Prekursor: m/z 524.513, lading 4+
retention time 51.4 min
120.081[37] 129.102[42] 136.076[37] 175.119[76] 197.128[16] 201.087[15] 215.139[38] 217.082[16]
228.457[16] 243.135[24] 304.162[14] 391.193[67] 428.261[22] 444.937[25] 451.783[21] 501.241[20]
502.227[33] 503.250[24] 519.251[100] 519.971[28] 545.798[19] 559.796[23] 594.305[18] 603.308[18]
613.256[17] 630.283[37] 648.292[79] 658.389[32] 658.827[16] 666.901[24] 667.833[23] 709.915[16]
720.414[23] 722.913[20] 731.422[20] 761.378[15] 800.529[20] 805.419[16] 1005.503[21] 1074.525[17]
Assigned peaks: y1 175.119, y2 304.162, y3 391.193, y4 519.251, y5 648.292, y6 761.378, b6 805.419, b8 1005.503, b8(2+) 503.250, b9(2+) 559.796, b10(2+) 603.308, b11(2+) 667.833, y4-H2O 501.241, y4-NH3 502.227, y5-H2O 630.283, b10-H2O(2+) 594.305, b11-H2O(2+) 658.827, internal EA 201.087, internal EL-CO 215.139, internal SE 217.082, internal EL 243.135, imm. Y 136.076
Matches:
- LRDKYEAELSELEQSER (99%)
Modifications: none
Monoisotopic mass: 2094.0229 Da
Share of listed intensity explained: 64%
Cleavages seen: 10 of 16
Source protein: Centrosomal protein of 131 kDa (CEP131, Q9UPN4)
Protein positions: 929-945
Taxon: Homo sapiens
Neutral mass: 2094.023 Da

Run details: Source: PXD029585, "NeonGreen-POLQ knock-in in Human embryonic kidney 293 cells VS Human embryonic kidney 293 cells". The biological material was derived from Homo sapiens. Sample details: strain: HEK-293T; material: nuclear extract; extract: mNeonGreen-Trap immunoprecipitation. Proteins were proteolysed with trypsin. The mass spectrometer used was Orbitrap Exploris 480, with HCD as the fragmentation method.